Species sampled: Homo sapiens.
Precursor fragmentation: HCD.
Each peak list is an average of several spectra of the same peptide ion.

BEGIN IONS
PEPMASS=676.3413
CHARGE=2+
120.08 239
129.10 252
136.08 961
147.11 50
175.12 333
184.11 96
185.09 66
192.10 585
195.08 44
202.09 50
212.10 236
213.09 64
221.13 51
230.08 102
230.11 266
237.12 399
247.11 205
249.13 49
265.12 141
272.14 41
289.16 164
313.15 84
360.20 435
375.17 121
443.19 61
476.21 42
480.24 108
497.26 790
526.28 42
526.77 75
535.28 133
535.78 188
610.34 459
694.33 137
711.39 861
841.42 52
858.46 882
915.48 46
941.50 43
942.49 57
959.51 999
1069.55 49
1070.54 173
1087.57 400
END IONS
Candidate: YTQTFTLHANR (99%)
Modified residues: none
Elemental formula: C60H90N18O18
Intensity explained: 82%
Bonds covered: 9 of 10
Fragment annotation:
ion	m/z
imm(F)	120.08
imm(Y)	136.08
y1	175.12
internal-TQ-H2O	212.10
internal-TQ	230.11
a2	237.12
b2-H2O	247.11
b2	265.12
y2-NH3	272.14
y2	289.16
y3	360.20
b3-H2O	375.17
b4-H2O	476.21
y4-NH3	480.24
y4	497.26
y9-H2O^2	535.28
y9-NH3^2	535.78
y5	610.34
y6	711.39
y7	858.46
y8-H2O	941.50
y8-NH3	942.49
y8	959.51
y9-H2O	1069.55
y9-NH3	1070.54
y9	1087.57